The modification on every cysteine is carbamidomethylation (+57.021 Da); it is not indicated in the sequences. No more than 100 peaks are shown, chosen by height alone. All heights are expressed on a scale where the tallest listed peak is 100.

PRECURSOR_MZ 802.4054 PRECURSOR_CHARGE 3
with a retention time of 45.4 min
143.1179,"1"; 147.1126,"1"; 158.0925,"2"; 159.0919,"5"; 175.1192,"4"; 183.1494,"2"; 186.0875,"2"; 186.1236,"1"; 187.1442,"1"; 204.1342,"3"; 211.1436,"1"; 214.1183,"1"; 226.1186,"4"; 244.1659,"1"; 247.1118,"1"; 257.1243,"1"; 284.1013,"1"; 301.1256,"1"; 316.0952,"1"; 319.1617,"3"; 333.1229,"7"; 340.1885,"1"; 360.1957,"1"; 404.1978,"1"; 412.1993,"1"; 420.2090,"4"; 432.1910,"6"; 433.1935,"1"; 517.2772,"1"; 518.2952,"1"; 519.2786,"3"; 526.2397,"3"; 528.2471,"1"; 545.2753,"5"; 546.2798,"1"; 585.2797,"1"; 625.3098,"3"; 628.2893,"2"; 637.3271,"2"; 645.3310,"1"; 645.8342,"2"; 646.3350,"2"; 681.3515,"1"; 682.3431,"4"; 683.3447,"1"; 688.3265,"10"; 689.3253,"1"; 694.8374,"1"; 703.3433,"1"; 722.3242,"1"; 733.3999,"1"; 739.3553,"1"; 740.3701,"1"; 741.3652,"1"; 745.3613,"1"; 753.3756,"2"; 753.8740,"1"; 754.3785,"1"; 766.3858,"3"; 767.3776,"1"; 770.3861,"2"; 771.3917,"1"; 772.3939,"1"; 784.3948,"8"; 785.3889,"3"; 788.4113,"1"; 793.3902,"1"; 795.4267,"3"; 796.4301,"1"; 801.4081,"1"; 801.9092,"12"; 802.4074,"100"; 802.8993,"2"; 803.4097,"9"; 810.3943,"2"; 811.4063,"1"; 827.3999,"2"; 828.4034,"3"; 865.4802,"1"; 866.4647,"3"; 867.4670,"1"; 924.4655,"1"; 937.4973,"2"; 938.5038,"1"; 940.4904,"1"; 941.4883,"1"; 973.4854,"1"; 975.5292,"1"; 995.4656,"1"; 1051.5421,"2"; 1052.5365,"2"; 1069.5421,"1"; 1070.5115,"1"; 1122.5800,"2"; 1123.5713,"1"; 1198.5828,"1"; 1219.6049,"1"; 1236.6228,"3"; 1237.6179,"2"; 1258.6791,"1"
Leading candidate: NAM[Oxidation]VLPQWNVNANAALYVTN[Deamidated]GK, probability 99%
PTMs: oxidation on M3 and deamidation on N20
Elemental formula: C106H165N29O33S
Precursor mass error: +4.1 ppm
Matched intensity: 66%
Bond coverage: 18 of 21
Organism: Arabidopsis thaliana
Observed mass: 2404.194 Da
What each peak is:
802.4074: precursor^3+
333.1229: b3
432.1910: b4
545.2753: b5
159.0919: imm W
420.2090: y4
226.1186: int PQ
682.3431: y6
866.4647: y8
526.2397: int PQWN
1236.6228: y12
625.3098: int PQWNV
519.2786: y5
795.4267: y7
319.1617: y3
204.1342: y2
186.0875: b2
770.3861: b7
1051.5421: y10
937.4973: y9
1122.5800: y11
1052.5365: y10 isotope
1237.6179: y12 isotope
158.0925: a2
183.1494: int LP-CO
1219.6049: y12-NH3
360.1957: int M[Oxidation]VL
412.1993: int PQW
186.1236: y2-H2O
528.2471: b5-NH3
739.3553: int PQWNVN
517.2772: a5
683.3447: y6 isotope
771.3917: b7 isotope
772.3939: b7 2nd isotope
867.4670: y8 isotope
938.5038: y9 isotope
211.1436: int LP
147.1126: y1
546.2798: b5 isotope
404.1978: a4
247.1118: int M[Oxidation]V
796.4301: y7 isotope
1070.5115: b9
316.0952: b3-NH3
214.1183: int NV
433.1935: b4 isotope
257.1243: int ANA

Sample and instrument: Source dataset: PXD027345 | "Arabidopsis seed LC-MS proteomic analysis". The biological source of the sample is Arabidopsis thaliana. Conditions of this sample: strain: Columbia-0; material: germinating seeds; genotype: wild type; extract: total protein, chloroform/methanol precipitation, tryptic digest. The protein sample was treated with trypsin for digestion. MS/MS on Q Exactive HF, fragmentation by HCD.